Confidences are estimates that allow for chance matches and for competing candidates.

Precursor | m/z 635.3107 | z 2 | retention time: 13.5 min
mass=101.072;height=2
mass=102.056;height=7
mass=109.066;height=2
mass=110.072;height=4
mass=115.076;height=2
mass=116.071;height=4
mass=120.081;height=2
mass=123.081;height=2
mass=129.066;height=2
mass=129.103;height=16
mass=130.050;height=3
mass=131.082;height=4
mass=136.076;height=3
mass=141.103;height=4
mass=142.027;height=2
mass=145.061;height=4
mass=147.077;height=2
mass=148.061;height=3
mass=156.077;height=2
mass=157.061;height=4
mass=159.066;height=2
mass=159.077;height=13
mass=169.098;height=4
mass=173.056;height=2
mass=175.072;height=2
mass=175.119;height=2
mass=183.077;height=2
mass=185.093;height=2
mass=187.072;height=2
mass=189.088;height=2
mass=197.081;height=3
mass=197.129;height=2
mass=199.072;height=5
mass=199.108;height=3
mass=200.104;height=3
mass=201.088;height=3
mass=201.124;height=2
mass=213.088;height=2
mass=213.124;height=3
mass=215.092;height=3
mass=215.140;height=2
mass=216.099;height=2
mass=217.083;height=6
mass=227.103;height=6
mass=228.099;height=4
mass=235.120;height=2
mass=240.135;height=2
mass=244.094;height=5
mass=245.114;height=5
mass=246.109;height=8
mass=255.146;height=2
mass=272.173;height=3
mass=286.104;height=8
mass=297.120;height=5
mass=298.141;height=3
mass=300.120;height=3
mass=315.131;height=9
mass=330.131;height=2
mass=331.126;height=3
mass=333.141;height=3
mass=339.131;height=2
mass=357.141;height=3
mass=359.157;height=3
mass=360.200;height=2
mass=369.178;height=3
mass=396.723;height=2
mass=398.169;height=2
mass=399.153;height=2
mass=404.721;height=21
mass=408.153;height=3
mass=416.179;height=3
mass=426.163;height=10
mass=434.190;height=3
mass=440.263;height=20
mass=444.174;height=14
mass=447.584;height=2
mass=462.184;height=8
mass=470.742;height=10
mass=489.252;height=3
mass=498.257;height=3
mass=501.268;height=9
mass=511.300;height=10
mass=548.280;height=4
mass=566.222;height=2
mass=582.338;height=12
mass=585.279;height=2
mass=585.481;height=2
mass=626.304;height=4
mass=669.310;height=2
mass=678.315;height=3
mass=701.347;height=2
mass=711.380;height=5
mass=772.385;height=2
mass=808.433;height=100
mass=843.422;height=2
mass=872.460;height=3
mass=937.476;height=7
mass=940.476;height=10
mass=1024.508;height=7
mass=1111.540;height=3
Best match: TGSSEPEAAPAPR
Probability: 99%
Modifications: none
Elemental formula: C52H84N16O21
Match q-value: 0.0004
Protein: ProSAAS (Pcsk1n, Q9QXV0)
Residues: 202-214
Species: Mus musculus
Peaks accounted for:
  102.056 E immonium
  131.082 a2
  141.103 int(AP-CO)
  145.061 int(GS)
  147.077 int(SS-CO)
  157.061 int(SS-H2O)
  159.077 b2
  169.098 int(AP)
  175.072 int(SS)
  175.119 y1
  183.077 int(EA-H2O)
  189.088 int(SE-CO)
  199.072 int(SE-H2O)
  199.108 int(EP-CO)
  201.088 int(EA)
  217.083 int(SE)
  227.103 int(EP)
  228.099 b3-H2O
  240.135 int(AAP)
  246.109 b3
  255.146 y2-NH3
  272.173 y2
  298.141 int(PEA)
  315.131 b4-H2O
  333.141 b4
  369.178 int(PEAA)
  404.721 y8(2+)
  434.190 a5
  440.263 y4
  444.174 b5-H2O
  462.184 b5
  511.300 y5
  582.338 y6
  626.304 precursor-H2O(2+)
  711.380 y7
  808.433 y8
  937.476 y9
  1024.508 y10
  1111.540 y11

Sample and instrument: Taxonomy: Mus musculus. Sample conditions: material: brain; strain: C57BL/KS; genotype: Lepr db/+; health: lean control; time: age 15 weeks. Take into account that no protease digestion was applied to these peptides. Fragment ions were generated by HCD.